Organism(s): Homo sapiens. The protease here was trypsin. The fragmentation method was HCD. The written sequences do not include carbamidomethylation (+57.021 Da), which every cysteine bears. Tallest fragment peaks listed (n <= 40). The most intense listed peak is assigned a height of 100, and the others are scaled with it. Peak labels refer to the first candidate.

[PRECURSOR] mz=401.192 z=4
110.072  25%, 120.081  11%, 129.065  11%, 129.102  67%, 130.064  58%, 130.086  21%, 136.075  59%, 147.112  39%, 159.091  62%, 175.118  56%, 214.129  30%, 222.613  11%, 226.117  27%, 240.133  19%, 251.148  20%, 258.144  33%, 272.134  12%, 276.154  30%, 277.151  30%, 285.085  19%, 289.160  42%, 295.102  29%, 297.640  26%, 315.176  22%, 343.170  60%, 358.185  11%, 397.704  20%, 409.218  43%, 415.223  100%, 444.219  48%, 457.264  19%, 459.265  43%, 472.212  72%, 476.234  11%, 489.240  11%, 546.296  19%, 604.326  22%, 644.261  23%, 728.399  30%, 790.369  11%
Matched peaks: {"147.112": "y1 +K", "276.154": "y2 +E", "476.234": "y4 +AE", "604.326": "y5 +K", "415.223": "y7++ +PQ", "277.151": "y7+++", "214.129": "b2 +RG", "343.170": "b3 +E", "472.212": "b4 +E", "129.102": "y1-H2O", "130.086": "y1-NH3", "258.144": "y2-H2O", "358.185": "y6-NH3++", "315.176": "a3", "444.219": "a4", "226.117": "int. PQ", "159.091": "imm(W)"}
Best candidate: RGEEWDPQKAEEK
Estimated probability: 99%
Elemental formula: C68H104N20O25
Calculated mass: 1600.7481 Da
Explained intensity: 53%
Protein: Sperm-associated antigen 7 (SPAG7, O75391)
Location: 123-135
Observed mass: 1600.739 Da